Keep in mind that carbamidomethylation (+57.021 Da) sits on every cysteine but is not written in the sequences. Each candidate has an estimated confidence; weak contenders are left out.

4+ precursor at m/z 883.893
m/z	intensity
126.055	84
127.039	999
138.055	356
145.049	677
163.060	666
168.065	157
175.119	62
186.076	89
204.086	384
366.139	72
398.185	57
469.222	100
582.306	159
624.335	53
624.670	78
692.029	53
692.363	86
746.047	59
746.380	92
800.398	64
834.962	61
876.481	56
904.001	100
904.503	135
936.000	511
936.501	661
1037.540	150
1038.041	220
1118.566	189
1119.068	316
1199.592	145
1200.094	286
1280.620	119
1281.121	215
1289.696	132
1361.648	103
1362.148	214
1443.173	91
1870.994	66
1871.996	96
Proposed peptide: M[Oxidation]LHALPHIN[Glycan:HexNAc2Hex9]VTLHR (confidence 0.90)
Molecular formula: C144H238N26O73S | Monoisotopic mass: 3531.5431 Da | Matched intensity: 59% | Cleavages seen: 4 of 13 | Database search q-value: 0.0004 | Precursor neutral mass: 3531.543 Da
Interpreted peaks: [(138.055, "ox HexNAc fragment"), (168.065, "ox HexNAc-2H2O"), (175.119, "y1"), (186.076, "ox HexNAc-H2O"), (204.086, "ox HexNAc"), (366.139, "ox HexHexNAc"), (398.185, "b3"), (469.222, "b4"), (582.306, "b5"), (624.335, "Y1+++"), (624.670, "Y1+++ isotope"), (692.029, "Y2+++"), (692.363, "Y2+++ isotope"), (746.047, "Y3+++"), (746.380, "Y3+++ isotope"), (936.000, "Y1++"), (936.501, "Y1++ isotope"), (1037.540, "Y2++"), (1038.041, "Y2++ isotope"), (1118.566, "Y3++"), (1119.068, "Y3++ isotope"), (1199.592, "Y4++"), (1200.094, "Y4++ isotope"), (1280.620, "Y5++"), (1281.121, "Y5++ isotope"), (1870.994, "Y1"), (1871.996, "Y1 isotope")]

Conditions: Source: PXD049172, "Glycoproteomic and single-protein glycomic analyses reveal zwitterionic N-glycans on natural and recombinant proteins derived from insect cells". Species listed for the study: Spodoptera frugiperda and Trichoplusia ni. Sf9 cells grown 4 days in plain IPL-41 medium, lysed in urea, reduced, alkylated and trypsin-digested; C18-SPE cleanup, then IP-HILIC (TSK-Amide 80) glycopeptide fractionation; data-dependent nanoLC-ESI-MS/MS on an Orbitrap Exploris 480. Conditions of this sample: strain: Sf9; material: whole cell lysate; medium: IPL-41 medium without additives; time: 4 days; extract: tryptic glycopeptides, IP-HILIC enriched; fraction: IP-HILIC fraction 35. The digest was prepared with trypsin. Mass spectrometer: Orbitrap Exploris 480.